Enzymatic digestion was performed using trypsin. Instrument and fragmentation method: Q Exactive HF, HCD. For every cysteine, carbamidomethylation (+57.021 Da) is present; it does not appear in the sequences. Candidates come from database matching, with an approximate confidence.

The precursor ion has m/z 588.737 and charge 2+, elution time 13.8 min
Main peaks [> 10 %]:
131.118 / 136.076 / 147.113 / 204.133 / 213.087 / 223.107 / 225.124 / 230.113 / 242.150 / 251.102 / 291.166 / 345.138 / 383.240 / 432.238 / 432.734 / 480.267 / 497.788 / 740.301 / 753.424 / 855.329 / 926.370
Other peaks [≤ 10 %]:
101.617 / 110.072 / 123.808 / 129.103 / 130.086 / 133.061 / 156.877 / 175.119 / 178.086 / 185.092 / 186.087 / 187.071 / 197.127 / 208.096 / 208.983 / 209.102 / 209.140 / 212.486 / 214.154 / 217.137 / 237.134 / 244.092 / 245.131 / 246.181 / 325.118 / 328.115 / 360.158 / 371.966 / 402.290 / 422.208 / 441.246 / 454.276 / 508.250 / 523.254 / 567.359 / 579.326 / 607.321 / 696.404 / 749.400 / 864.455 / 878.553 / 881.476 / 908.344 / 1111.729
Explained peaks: 147.113 y1 | 204.133 y2 | 291.166 y3 | 422.208 y4 | 523.254 y5 | 740.301 y7 | 855.329 y8 | 926.370 y9 | 251.102 b2 | 129.103 y1-H2O | 130.086 y1-NH3 | 223.107 a2 | 244.092 int ADG | 136.076 imm. Y
Match: SYADGCTMSGK
ID confidence: confident
Modified residues: only the fixed ones | Matched intensity: 34% | Backbone bonds with an ion: 8 of 10 | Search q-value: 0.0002 | Termini: one end was not made by the enzyme | Residues whose order the peaks leave open: S1-Y2, G5-C6